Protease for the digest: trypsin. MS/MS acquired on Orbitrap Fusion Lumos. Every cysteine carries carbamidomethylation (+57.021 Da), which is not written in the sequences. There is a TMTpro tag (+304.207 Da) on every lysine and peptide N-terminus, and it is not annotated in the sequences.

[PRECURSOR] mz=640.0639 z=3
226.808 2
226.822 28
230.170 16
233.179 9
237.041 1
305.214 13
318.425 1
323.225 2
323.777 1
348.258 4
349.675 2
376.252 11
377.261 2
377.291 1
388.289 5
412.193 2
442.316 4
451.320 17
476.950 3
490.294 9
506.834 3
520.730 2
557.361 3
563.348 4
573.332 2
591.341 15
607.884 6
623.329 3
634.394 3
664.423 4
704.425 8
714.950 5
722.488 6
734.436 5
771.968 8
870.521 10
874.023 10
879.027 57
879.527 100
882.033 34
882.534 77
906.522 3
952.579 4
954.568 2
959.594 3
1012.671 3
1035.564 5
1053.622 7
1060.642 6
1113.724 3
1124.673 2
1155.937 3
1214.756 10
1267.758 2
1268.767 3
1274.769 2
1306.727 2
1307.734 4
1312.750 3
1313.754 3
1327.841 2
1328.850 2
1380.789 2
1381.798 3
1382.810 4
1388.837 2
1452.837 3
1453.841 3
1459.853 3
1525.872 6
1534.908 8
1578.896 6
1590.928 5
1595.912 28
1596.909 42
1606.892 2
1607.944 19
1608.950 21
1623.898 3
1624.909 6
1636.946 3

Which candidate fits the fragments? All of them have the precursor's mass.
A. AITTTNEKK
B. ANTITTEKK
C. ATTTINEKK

The answer is B. Matching the b and y ions to the spectrum gives 9 for A, 19 for B and 9 for C.

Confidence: very high
Interpreted peaks: 451.32 = y1, 442.32 = y2^2, 1012.67 = y3, 506.83 = y3^2, 1113.72 = y4, 557.36 = y4^2, 1214.76 = y5, 607.88 = y5^2, 1327.84 = y6, 664.42 = y6^2, 714.95 = y7^2, 771.97 = y8^2, 376.25 = b1, 490.29 = b2, 591.34 = b3, 704.43 = b4, 906.52 = b6, 1035.56 = b7, 734.44 = b8^2, 573.33 = b3-18, 348.26 = a1, 563.35 = a3, 634.39 = precursor-17^3, 959.59 = precursor^2, 305.21 = cleaved tag, 1328.85 = y6 M+1